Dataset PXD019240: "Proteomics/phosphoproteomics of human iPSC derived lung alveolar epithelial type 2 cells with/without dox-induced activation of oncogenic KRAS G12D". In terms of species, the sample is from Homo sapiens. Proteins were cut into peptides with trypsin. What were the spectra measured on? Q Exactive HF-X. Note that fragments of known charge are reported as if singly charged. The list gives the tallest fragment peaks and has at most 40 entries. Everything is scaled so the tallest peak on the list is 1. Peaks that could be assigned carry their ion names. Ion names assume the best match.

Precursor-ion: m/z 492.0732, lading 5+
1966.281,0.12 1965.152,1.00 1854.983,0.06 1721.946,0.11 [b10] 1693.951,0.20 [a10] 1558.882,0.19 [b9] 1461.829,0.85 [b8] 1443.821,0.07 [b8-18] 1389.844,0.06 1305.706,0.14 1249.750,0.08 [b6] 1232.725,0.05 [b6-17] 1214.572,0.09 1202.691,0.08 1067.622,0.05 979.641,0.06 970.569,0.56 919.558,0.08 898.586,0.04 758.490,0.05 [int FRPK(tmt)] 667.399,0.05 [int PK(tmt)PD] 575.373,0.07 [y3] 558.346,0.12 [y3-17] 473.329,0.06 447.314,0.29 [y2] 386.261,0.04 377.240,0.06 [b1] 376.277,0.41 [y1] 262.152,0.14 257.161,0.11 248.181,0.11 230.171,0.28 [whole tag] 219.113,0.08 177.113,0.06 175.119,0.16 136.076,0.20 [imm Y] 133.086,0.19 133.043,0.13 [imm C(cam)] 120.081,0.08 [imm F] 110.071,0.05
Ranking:
1) (tmt)-FDFRPK(tmt)PDPYC(cam)QAK(tmt): 99%
PTMs: a TMT 6/10/11-plex tag on the N-terminus, a TMT 6/10/11-plex tag on K6, carbamidomethylation on C11 and a TMT 6/10/11-plex tag on K14
Formula: C105[13C]12H177N24[15N]3O28S
Monoisotopic mass: 2455.3291 Da
Intensity explained: 50%
Bond coverage: 8 of 13
Species: Homo sapiens
Precursor neutral mass: 2455.330 Da